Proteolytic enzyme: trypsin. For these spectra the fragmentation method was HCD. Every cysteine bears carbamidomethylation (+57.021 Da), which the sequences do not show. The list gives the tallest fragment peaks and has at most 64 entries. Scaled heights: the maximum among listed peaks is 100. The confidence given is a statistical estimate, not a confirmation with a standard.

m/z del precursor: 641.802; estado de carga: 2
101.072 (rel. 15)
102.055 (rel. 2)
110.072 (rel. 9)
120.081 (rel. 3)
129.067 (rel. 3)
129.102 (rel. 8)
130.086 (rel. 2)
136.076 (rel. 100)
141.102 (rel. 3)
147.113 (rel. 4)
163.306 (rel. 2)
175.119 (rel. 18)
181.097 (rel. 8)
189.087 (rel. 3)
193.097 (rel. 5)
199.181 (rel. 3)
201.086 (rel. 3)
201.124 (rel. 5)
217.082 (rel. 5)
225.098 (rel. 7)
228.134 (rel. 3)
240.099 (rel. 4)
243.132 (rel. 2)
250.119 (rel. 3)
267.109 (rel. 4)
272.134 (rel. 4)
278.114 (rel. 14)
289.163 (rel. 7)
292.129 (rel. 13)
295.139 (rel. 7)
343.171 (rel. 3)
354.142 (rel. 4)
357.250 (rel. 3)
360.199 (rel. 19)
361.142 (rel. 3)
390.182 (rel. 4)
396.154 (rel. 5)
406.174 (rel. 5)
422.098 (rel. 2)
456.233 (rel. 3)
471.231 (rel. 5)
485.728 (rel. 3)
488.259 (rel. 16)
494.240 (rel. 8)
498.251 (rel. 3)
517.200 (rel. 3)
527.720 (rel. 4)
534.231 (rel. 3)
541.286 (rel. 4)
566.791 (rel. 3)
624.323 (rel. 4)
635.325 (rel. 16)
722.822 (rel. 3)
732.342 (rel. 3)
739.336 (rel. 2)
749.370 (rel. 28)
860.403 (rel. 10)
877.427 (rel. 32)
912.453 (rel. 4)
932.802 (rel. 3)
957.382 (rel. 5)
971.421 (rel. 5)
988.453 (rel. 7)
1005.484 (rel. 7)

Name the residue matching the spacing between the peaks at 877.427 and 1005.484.
Observed 128.057, residue mass 128.059, matched to glutamine (Q).

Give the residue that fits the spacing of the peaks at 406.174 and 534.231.
Spacing 128.057 -> glutamine (Q), residue mass 128.059.

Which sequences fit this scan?
  GGYQQNFQANR (prob. 99%)

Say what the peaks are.
101.07 [imm(Q)] | 120.08 [imm(F)] | 136.08 [imm(Y)] | 175.12 [y1+] | 250.12 [a3+] | 272.13 [y2-NH3+] | 278.11 [b3+] | 289.16 [y2+] | 292.13 [internal YQ] | 343.17 [y3-NH3+] | 360.20 [y3+] | 406.17 [b4+] | 471.23 [y4-NH3+] | 488.26 [y4+] | 517.20 [b5-NH3+] | 534.23 [b5+] | 635.33 [y5+] | 732.34 [y6-NH3+] | 749.37 [y6+] | 860.40 [y7-NH3+] | 877.43 [y7+] | 988.45 [y8-NH3+] | 1005.48 [y8+]

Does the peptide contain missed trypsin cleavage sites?
No missed cleavages.